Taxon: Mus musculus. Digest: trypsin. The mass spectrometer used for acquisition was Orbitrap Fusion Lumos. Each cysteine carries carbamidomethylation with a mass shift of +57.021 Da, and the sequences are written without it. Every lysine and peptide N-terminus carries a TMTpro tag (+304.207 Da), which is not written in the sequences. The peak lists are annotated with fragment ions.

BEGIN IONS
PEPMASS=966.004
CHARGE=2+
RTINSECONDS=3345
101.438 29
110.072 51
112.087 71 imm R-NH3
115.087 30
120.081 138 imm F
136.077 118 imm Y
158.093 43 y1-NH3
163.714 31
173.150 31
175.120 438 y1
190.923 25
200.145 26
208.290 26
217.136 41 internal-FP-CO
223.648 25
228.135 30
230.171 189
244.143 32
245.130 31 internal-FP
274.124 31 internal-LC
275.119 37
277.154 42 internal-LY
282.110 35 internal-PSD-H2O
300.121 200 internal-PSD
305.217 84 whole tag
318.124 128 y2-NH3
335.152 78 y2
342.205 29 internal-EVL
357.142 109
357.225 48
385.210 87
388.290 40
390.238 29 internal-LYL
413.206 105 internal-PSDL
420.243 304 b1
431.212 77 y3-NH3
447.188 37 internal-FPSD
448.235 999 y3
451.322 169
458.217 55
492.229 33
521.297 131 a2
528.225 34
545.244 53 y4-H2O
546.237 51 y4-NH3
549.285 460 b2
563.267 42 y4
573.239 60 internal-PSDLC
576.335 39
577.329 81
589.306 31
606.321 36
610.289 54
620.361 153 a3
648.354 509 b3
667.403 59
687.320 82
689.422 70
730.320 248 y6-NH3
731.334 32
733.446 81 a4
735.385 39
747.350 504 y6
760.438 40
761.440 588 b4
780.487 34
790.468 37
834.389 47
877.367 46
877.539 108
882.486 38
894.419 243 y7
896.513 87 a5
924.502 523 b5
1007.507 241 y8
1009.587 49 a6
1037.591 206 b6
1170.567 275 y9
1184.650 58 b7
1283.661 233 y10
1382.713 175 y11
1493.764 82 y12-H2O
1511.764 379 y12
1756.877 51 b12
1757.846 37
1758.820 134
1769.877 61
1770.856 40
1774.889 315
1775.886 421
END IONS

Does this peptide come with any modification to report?
No, none to report.

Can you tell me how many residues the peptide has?
13 amino acid residues.

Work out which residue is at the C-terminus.
R = arginine.

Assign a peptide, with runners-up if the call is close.
DEVLYLFPSDLCR
Est. probability: 99%

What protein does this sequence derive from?
Lysosome membrane protein 2 (Scarb2, O35114), residues 263 to 275.

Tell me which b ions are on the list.
b1, b2, b3, b4, b5, b6, b7 and b12.

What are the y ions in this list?
y1, y2, y3, y4, y6, y7, y8, y9, y10, y11 and y12.

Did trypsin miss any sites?
The peptide contains none.